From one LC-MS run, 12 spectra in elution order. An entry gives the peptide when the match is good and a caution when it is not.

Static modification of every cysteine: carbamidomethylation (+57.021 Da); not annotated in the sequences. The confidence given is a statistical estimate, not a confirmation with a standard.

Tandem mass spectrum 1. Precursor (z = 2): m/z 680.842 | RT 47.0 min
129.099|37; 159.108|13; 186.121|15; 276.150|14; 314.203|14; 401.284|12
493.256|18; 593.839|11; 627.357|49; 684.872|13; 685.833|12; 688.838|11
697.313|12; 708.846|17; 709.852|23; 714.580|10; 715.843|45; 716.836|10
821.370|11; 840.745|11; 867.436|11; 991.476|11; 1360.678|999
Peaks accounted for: y2+ (276.150) | y7+ (821.370) | y9+ (991.476) | parent+ (1360.678)
Call: SGKPGLGIEMDEK - more likely than not, 70%
Measured neutral mass: 1359.669 Da

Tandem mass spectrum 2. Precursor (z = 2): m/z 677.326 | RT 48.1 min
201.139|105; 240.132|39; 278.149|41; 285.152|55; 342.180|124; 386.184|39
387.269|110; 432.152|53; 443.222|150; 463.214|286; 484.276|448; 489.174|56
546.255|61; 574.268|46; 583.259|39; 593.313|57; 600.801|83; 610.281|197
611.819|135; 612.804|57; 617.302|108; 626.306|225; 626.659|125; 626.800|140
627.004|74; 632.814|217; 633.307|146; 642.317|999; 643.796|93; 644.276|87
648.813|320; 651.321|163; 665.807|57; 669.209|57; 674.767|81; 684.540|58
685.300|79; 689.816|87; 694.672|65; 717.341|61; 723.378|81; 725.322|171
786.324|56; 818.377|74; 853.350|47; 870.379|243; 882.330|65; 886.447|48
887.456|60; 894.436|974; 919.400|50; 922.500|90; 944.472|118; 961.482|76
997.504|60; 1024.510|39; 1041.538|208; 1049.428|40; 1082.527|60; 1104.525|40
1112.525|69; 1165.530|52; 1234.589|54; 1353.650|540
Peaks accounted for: y5+ (484.276) | y10+ (922.500) | y11+ (1082.527) | b4+ (432.152) | b5+ (489.174) | b7+ (685.300) | b9+ (870.379) | b12+ (1165.530) | b9-NH3+ (853.350) | parent+ (1353.650)
Call: GDVCGPVNAPPTVA - highly likely, 90%
Measured neutral mass: 1352.637 Da

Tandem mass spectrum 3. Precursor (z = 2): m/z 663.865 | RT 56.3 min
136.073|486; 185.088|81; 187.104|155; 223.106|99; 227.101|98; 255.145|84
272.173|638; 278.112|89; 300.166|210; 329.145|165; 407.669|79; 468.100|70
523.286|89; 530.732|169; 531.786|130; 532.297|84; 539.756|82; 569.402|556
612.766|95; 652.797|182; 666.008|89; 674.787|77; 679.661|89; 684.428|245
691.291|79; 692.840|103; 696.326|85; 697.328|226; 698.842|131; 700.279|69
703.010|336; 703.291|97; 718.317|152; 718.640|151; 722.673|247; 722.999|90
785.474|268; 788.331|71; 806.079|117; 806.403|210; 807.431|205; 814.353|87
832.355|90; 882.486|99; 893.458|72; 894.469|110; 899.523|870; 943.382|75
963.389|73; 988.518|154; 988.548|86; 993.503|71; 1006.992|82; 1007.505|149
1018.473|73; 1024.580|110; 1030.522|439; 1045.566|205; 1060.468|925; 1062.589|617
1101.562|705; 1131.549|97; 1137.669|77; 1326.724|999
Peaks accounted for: none
Call: no reliable match
Measured neutral mass: 1325.715 Da

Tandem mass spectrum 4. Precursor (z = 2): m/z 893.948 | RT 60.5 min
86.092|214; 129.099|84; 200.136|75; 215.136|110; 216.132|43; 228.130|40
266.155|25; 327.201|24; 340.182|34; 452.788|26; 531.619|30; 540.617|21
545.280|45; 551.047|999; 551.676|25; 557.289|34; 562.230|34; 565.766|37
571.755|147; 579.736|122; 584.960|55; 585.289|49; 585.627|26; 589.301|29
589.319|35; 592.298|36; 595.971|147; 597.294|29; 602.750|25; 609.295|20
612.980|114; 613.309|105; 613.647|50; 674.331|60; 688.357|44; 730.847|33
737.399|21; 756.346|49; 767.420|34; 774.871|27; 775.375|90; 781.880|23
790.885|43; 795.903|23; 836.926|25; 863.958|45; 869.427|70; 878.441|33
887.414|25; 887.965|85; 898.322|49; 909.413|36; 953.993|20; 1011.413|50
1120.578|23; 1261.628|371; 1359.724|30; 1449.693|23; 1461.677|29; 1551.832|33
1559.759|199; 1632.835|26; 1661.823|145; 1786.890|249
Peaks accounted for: y6+ (756.346) | y7+ (869.427) | y12++ (730.847) | y13+ (1559.759) | y14++ (836.926) | b2+ (228.130) | b3+ (327.201) | y5-H2O+ (609.295) | a2+ (200.136) | parent+ (1786.890)
Call: NIVLNDQVLEEYSTK, carrying a sodium ion in place of a proton (+21.982 Da) at an undetermined site - less likely, 30%
Measured neutral mass: 1785.881 Da

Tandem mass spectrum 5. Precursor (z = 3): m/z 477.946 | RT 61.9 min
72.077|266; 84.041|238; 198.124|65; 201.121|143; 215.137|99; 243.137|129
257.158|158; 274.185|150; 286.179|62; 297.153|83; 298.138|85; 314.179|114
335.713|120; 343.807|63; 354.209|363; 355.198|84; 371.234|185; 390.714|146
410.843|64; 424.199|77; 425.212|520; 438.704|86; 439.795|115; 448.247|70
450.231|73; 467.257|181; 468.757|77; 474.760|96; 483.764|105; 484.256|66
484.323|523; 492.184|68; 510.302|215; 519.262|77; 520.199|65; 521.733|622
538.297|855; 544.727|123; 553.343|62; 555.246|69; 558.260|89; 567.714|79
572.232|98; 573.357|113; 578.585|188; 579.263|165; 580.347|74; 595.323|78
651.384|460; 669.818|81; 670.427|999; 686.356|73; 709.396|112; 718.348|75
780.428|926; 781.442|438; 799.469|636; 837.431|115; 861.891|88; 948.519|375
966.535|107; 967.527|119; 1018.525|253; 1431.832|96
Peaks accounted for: y2+ (274.185) | y3+ (371.234) | y4+ (484.323) | y5++ (286.179) | y6+ (670.427) | y6++ (335.713) | y7+ (781.442) | b3+ (297.153) | b4+ (425.212) | b5+ (538.297) | b6+ (651.384) | b9+ (948.519) | y2-NH3+ (257.158) | y3-NH3+ (354.209) | y5-H2O+ (553.343) | a5+ (510.302) | int(SL) (201.121) | int(E[Dehydrated]VS) (298.138) | int(PQQI) (467.257) | immonium V (72.077)
Call: APQQILE[Dehydrated]VSLPVR - highly likely, 85%
Measured neutral mass: 1430.816 Da

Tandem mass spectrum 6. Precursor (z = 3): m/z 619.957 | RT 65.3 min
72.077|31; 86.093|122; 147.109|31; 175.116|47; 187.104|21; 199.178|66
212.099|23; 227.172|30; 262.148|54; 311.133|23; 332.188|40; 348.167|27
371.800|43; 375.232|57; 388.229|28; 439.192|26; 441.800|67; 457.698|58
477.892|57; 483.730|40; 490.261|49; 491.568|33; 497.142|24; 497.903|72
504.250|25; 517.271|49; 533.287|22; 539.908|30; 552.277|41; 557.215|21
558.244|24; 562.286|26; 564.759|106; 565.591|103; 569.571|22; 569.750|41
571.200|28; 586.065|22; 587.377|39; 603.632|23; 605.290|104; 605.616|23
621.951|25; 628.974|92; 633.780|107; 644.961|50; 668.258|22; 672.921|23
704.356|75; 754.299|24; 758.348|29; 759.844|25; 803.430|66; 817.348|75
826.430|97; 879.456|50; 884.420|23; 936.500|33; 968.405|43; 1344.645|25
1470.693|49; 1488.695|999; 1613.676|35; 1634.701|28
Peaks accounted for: y1+ (175.116) | y2+ (262.148) | y3+ (375.232) | y4+ (490.261) | y5+ (605.290) | y6+ (704.356) | y7+ (803.430) | b2+ (227.172) | b6+ (754.299) | b8+ (968.405) | y14-H2O+ (1613.676) | a2+ (199.178) | immonium L/I (86.093)
Call: ILPNYDVDSVVDDISR plus a calcium ion in place of two protons (+37.947 Da), site not determined - highly likely, 90%
Measured neutral mass: 1856.849 Da

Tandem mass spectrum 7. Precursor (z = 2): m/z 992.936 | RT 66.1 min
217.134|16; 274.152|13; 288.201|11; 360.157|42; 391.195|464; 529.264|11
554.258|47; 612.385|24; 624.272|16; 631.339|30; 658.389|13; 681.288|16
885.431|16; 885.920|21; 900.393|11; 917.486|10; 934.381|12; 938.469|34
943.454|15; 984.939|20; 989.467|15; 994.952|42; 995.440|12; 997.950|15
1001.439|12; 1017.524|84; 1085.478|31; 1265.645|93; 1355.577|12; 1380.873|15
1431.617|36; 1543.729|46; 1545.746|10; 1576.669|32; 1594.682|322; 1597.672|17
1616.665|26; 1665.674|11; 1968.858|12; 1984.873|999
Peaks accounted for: y4+ (391.195) | y5+ (554.258) | y8+ (900.393) | y11+ (1355.577) | b6+ (529.264) | b10+ (1085.478) | b13+ (1431.617) | b14+ (1594.682) | b14-H2O+ (1576.669) | parent+ (1984.873)
Call: SAIAGETYEYSQMYPGFA - highly likely, 90%
Measured neutral mass: 1983.857 Da

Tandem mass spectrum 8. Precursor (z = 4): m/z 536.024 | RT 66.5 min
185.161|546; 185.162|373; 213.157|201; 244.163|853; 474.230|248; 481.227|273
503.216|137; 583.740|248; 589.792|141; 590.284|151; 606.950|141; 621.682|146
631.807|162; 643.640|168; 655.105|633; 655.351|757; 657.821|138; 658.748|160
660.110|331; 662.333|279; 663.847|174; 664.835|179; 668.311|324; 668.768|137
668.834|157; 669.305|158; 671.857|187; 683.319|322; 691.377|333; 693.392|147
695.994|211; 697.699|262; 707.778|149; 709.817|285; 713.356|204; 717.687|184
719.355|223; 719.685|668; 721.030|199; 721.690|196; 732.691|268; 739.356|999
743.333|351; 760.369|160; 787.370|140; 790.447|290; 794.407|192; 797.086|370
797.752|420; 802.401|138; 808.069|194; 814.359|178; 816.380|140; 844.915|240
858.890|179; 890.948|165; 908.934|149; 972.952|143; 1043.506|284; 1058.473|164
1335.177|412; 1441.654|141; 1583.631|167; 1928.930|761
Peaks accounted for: none
Call: unknown
Measured neutral mass: 2140.067 Da

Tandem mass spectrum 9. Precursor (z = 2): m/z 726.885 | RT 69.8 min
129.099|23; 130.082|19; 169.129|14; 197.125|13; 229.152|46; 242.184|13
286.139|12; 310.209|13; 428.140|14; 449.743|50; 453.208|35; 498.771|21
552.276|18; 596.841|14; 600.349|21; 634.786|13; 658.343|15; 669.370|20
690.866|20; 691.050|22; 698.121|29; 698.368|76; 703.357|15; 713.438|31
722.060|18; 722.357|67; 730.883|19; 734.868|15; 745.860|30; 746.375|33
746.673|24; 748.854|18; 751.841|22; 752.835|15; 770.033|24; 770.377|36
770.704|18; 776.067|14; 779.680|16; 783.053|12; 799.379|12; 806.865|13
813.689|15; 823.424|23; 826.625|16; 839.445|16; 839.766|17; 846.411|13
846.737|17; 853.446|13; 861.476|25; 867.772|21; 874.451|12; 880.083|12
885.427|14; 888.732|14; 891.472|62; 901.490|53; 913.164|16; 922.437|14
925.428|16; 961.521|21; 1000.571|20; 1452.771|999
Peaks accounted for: none
Call: unknown
Measured neutral mass: 1451.755 Da

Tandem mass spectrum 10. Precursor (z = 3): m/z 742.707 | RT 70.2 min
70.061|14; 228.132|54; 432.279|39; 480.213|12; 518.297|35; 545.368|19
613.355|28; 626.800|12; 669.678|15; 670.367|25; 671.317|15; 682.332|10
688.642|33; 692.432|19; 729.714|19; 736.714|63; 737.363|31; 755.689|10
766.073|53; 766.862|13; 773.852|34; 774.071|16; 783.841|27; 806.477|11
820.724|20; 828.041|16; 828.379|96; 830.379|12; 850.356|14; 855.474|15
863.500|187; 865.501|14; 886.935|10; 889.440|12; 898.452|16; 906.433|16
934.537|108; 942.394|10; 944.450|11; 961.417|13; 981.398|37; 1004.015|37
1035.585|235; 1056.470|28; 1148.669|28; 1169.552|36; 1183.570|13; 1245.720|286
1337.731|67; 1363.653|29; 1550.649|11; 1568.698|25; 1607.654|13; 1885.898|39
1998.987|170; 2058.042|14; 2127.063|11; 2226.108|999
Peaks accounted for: y4+ (432.279) | y5+ (545.368) | y6+ (692.432) | y7+ (806.477) | y8+ (863.500) | y9+ (934.537) | y10+ (1035.585) | y10++ (518.297) | y11+ (1148.669) | y12+ (1245.720) | y17+ (1885.898) | y18+ (1998.987) | b2+ (228.132) | b7+ (850.356) | b8+ (981.398) | parent+ (2226.108)
Call: VQLDEENMPITAGNFITLAK, carrying a sodium ion in place of a proton (+21.982 Da) at an undetermined site - highly likely, 90%
Measured neutral mass: 2225.099 Da

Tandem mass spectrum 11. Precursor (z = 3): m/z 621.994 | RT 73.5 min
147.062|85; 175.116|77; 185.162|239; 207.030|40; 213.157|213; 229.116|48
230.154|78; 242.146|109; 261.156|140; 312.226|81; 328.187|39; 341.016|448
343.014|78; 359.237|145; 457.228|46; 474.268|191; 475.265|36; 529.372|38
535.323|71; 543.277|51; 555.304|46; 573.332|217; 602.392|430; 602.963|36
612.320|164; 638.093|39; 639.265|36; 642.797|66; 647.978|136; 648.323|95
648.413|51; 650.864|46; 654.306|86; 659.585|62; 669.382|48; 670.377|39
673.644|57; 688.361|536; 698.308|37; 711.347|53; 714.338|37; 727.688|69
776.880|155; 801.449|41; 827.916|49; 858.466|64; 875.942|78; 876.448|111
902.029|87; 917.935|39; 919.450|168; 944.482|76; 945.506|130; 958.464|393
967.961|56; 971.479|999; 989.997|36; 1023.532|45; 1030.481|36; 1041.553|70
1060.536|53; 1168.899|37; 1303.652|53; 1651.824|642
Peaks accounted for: y1+ (175.116) | y3+ (359.237) | y4+ (474.268) | y5+ (573.332) | y6+ (688.361) | y7+ (801.449) | y8+ (858.466) | y9+ (945.506) | y14++ (776.880) | y15+ (1651.824) | y16++ (875.942) | b2+ (213.157) | b3+ (312.226) | b6+ (669.382) | y12-NH3++ (654.306) | a2+ (185.162) | int(VLD) (328.187) | int(VLDE) (457.228) | y16++ 13C (876.448)
Call: IVVLDEIDSGLDVDALR, carrying a sodium ion in place of a proton (+21.982 Da) at an undetermined site - highly likely, 90%
Measured neutral mass: 1862.960 Da

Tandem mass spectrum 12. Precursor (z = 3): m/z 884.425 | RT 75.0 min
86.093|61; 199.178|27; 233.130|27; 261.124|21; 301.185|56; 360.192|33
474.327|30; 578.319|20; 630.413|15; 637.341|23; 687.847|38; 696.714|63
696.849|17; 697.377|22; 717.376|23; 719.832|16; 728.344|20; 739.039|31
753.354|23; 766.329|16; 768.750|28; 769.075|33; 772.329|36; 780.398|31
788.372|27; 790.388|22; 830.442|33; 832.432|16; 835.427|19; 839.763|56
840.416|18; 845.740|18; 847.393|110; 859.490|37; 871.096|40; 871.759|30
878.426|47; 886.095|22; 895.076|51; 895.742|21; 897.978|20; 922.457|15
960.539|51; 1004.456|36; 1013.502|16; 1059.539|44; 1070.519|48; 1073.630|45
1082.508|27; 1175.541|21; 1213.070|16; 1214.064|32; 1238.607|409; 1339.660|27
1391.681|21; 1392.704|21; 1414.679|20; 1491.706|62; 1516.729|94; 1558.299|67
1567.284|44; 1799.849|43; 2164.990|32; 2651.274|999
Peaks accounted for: y8+ (1013.502) | y9+ (1070.519) | y11+ (1238.607) | y12+ (1339.660) | y16+ (1799.849) | y18++ (1004.456) | y20++ (1082.508) | y22++ (1213.070) | y6-H2O+ (753.354) | a2+ (199.178) | parent-H2O+++ (878.426) | parent+ (2651.274)
Call: IINFGVGEPDFTTPAGEINYAFEK + a sodium ion in place of a proton (+21.982 Da) (site open) - about even, 40%
Measured neutral mass: 2650.253 Da

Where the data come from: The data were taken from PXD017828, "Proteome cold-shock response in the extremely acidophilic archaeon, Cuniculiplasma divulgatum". Sample source (organism): Cuniculiplasma divulgatum. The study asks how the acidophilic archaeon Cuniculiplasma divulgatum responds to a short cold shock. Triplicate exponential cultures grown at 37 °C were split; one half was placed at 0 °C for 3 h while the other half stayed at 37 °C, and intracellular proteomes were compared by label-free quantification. Experimental condition: strain: S5 (JCM 30642T); material: cells; medium: modified DSMZ medium 88. Digestion enzyme: trypsin.